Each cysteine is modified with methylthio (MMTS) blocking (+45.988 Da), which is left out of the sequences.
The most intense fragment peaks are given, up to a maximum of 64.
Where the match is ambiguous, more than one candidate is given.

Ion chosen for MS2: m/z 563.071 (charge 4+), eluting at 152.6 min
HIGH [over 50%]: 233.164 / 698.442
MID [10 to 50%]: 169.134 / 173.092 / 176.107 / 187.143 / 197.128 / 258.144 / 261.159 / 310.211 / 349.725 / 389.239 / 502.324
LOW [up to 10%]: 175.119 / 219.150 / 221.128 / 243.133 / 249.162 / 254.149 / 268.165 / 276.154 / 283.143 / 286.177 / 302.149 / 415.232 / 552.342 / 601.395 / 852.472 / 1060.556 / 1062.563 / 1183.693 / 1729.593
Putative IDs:
* LFTAIMNFKKDEIPVLLEK	90%
Modified residues: none | Monoisotopic mass: 2248.2541 Da | Matched intensity: 81% | Bond coverage: 8 of 18 | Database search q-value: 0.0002 | Protein match: Elongation factor 2 (EFT1, P32324) | Stretches of unproven order: L1-F2, T3-I5, M6-K9, K10-I13, E18-K19
Peak identities: 698.442 is y6; 233.164 is a2; 502.324 is y4; 169.134 is internal PV-28; 173.092 is internal TA; 389.239 is y3; 349.725 is y6(2+); 197.128 is internal PV; 310.211 is internal IPV; 258.144 is y2-18; 261.159 is b2; 852.472 is y14(2+); 1183.693 is y10; 276.154 is y2; 286.177 is internal TAI; 601.395 is y5; 552.342 is internal PVLLE; 243.133 is internal EI; 268.165 is internal TAI-18; 415.232 is b4-18

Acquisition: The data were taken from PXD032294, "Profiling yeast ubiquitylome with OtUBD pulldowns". The biological material was derived from Saccharomyces cerevisiae. Sample conditions: material: whole cell lysate, affinity pulldown eluate; medium: YPD; time: mid-exponential phase. Digestion protease: trypsin. What were the spectra measured on? Q Exactive.